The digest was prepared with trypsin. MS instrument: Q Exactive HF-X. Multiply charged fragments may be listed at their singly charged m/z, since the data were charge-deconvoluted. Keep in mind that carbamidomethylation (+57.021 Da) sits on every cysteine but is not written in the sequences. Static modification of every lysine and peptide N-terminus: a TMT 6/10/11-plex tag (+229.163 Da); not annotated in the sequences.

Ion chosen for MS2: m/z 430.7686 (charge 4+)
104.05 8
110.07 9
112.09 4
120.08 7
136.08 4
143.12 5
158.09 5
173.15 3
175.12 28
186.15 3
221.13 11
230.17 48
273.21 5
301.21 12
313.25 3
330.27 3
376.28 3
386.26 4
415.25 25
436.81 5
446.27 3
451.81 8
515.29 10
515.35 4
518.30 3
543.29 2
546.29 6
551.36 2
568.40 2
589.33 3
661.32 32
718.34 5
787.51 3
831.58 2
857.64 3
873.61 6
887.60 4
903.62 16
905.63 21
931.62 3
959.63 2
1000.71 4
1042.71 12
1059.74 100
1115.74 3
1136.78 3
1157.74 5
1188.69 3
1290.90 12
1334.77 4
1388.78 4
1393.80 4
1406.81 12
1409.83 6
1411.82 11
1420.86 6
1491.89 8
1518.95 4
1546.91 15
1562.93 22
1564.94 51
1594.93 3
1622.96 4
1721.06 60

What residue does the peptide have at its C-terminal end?
Arginine (R)

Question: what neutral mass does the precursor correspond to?
1719.045 Da, found by subtracting 1.00728 from the m/z and multiplying the difference by 4.

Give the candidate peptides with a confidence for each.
{"ANMDGLKKR": "near certain, 99%"}

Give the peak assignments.
104.05,immonium M
112.09,immonium R-NH3
158.09,y1-NH3
175.12,y1
230.17,whole tag
273.21,a1
301.21,b1
415.25,b2
436.81,y3-NH3^2
515.35,y2-NH3
518.30,a3
546.29,b3
661.32,b4
718.34,b5
1042.71,y5-NH3
1059.74,y5
1157.74,y6-NH3
1188.69,b7

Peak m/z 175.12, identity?
Assignment for m/z 175.12: y1, i.e. the last residue (R), charge 1+.

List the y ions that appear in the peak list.
y1 and y5.

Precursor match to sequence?
The expected m/z is 430.7681, making the error +1.1 ppm.